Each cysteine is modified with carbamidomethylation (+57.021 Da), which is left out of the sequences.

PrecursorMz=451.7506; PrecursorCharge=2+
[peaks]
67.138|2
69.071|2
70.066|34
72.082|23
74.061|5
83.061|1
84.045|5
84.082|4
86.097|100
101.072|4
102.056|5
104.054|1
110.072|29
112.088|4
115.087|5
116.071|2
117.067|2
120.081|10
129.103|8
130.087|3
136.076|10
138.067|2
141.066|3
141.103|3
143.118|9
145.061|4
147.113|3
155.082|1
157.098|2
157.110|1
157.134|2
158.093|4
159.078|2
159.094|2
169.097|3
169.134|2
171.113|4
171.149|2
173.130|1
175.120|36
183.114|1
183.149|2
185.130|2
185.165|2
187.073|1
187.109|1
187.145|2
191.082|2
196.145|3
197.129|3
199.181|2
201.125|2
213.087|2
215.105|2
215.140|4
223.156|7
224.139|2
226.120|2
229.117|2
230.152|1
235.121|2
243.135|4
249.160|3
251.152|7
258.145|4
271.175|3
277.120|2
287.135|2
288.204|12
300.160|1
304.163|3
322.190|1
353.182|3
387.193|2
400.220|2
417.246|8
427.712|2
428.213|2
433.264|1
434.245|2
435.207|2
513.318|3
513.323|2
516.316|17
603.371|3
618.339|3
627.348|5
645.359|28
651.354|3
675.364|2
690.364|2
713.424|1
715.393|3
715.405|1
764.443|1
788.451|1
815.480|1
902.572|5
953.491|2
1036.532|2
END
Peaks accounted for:
mz,ion
72.082,imm. V
84.045,imm. E-H2O
86.097,imm. L/I
102.056,imm. E
112.088,imm. R-NH3
117.067,a(2)
143.118,int GI-CO
145.061,b(2)
157.110,y(1)-H2O
158.093,y(1)-NH3
171.113,int GI
175.120,y(1)
201.125,int EV-CO
215.140,int IE-CO
229.117,int EV
230.152,a(3)
243.135,int IE
258.145,b(3)
287.135,y(2)-NH3
304.163,y(2)
387.193,b(4)
400.220,y(3)-NH3
417.246,y(3)
516.316,y(4)
627.348,y(5)-H2O
645.359,y(5)
Candidates, best first:
1) SGIEVLER 0.99
Molecular formula: C38H67N11O14
Calculated monoisotopic mass: 901.4869 Da
Error: -0.3 ppm
Bond coverage: 6 of 7
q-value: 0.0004
Taxon: Streptomyces rimosus
Measured neutral mass: 901.487 Da

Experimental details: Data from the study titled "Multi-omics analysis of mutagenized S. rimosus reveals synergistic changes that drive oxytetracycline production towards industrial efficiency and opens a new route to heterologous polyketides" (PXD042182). Species of origin: Streptomyces rimosus subsp. rimosus. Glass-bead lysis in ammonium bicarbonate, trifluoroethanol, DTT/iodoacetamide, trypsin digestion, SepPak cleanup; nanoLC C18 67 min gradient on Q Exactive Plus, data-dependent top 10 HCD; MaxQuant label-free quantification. Sample conditions: material: cells. The digest was prepared with trypsin. Charge deconvolution was applied to those fragments whose charge was readable.